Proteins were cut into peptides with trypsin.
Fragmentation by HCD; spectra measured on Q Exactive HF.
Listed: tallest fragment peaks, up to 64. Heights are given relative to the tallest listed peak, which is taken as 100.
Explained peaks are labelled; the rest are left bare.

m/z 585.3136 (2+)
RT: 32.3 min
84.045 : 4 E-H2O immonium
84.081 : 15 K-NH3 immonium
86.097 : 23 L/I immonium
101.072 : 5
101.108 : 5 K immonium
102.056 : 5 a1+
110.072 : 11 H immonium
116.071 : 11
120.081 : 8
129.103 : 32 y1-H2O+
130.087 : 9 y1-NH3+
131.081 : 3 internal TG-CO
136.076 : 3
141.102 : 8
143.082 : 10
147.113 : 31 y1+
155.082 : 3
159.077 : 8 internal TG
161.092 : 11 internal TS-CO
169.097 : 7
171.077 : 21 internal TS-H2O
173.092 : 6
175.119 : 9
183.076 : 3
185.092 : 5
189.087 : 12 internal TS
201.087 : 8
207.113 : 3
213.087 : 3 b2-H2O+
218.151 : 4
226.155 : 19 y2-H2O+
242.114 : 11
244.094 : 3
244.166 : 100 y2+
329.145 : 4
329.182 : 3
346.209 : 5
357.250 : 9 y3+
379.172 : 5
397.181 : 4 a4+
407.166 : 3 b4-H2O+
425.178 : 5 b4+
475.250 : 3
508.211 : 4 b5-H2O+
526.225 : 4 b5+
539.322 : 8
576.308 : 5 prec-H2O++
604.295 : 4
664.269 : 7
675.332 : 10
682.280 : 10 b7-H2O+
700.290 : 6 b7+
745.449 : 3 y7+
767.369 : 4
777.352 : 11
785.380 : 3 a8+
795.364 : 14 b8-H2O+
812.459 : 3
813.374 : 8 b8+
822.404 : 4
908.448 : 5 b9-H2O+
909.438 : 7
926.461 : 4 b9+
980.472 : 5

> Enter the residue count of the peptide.
A total of 11 residues.

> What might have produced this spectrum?
ETGHTSSIIPK - 99%

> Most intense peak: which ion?
The peak at m/z 244.166 belongs to y2+, i.e. the last 2 residues (PK), charge 1+.

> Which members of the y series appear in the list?
y1, y2, y3 and y7.

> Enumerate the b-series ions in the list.
b4, b5, b7, b8 and b9.